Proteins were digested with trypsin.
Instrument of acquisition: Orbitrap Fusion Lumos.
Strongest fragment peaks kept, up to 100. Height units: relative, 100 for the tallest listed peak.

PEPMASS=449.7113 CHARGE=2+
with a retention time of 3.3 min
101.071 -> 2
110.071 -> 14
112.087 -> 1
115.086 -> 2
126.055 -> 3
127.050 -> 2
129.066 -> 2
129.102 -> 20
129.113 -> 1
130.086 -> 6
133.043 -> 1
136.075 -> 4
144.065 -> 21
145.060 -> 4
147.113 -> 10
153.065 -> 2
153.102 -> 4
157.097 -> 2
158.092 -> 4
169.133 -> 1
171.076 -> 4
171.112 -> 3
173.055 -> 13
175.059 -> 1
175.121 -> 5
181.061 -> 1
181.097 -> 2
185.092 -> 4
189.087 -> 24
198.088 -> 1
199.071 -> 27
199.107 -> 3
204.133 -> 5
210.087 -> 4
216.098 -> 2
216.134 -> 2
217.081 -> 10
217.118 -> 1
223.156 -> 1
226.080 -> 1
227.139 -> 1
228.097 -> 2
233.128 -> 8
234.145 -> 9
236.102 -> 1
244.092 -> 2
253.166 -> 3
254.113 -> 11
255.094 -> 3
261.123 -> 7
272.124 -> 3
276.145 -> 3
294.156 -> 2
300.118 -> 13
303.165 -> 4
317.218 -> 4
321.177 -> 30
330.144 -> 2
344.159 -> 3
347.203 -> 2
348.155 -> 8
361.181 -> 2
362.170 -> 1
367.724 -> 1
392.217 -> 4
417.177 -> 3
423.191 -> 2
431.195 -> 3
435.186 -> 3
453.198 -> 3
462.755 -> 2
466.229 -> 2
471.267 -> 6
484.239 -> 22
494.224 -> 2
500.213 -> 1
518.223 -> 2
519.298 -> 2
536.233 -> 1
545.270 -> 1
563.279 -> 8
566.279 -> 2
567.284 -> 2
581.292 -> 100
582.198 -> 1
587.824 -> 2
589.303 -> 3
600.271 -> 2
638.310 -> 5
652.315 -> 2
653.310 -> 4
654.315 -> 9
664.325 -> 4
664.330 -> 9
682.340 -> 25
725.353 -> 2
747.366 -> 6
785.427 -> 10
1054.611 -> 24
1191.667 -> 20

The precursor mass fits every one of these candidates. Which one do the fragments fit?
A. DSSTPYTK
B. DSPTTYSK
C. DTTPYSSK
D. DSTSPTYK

Select C (DTTPYSSK). Tally of matched b and y ions: 1 for A, 3 for B, 7 for C and 1 for D.

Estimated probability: 0.99
Peak annotations: 129.102: y1-H2O | 130.086: y1-NH3 | 136.075: immonium Y | 147.113: y1 | 171.112: internal-TP-CO | 181.097: internal-TP-H2O | 189.087: a2 | 199.071: b2-H2O | 199.107: internal-TP | 216.134: y2-H2O | 217.081: b2 | 217.118: y2-NH3 | 233.128: internal-PY-CO | 234.145: y2 | 261.123: internal-PY | 300.118: b3-H2O | 303.165: y3-H2O | 321.177: y3 | 330.144: internal-PYS-H2O | 344.159: internal-TPY-H2O | 348.155: internal-PYS | 362.170: internal-TPY | 435.186: internal-PYSS | 466.229: y4-H2O | 484.239: y4 | 563.279: y5-H2O | 581.292: y5 | 664.330: y6-H2O | 682.340: y6